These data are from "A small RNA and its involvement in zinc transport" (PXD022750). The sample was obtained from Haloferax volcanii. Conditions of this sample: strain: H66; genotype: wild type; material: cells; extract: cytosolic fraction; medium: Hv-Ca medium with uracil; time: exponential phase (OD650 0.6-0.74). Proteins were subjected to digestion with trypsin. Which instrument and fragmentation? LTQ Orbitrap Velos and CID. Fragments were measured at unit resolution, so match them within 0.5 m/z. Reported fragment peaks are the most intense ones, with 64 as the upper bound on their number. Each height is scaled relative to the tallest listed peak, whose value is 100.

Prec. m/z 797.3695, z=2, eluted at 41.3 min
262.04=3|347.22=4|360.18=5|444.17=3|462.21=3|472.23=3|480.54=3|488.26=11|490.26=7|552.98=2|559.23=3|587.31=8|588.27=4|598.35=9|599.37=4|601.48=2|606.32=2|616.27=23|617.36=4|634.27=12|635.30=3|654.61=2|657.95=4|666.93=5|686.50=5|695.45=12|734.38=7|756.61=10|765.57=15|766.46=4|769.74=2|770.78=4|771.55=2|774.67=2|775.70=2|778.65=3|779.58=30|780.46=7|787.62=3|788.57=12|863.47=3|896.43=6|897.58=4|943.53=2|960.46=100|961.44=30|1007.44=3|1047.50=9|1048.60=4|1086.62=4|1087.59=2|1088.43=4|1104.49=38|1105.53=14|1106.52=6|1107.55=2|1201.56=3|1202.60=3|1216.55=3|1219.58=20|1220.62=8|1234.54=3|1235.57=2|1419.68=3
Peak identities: 360.18 y3 +NAR | 488.26 y4 +Q | 587.31 y5 +V | 734.38 y6 +M[+15.9949] | 863.47 y7 +E | 960.46 y8 +P | 1047.50 y9 +S | 1104.49 y10 +G | 1219.58 y11 +D | 666.93 y12(2+) +L | 695.45 y13(2+) +G | 262.04 b3 +GFG | 490.26 b5 +LD | 634.27 b7 +GS | 1007.44 b10 +PEM[+15.9949] | 1106.52 b11 +V | 1234.54 b12 +Q | 1419.68 b14 +NA | 943.53 y8-NH3 | 1201.56 y11-H2O | 472.23 b5-H2O | 616.27 b7-H2O | 1088.43 b11-H2O | 1216.55 b12-H2O | 347.22 a4 | 462.21 a5 | 606.32 a7 | 788.57 parent-H2O(2+) | 588.27 y5 13C | 617.36 b7-H2O 13C | 635.30 b7 13C | 961.44 y8 13C | 1048.60 y9 13C | 1105.53 y10 13C | 1107.55 b11 13C | 1220.62 y11 13C | 1235.57 b12 13C
Interpretation: GFGLDGSPEM[+15.9949]VQNAR
Probability correct: 99%
Chemical formula: C66H104N20O24S; Calculated monoisotopic mass: 1592.7253 Da; Explained intensity: 73%; Bonds covered: 12 of 14; Observed mass: 1592.724 Da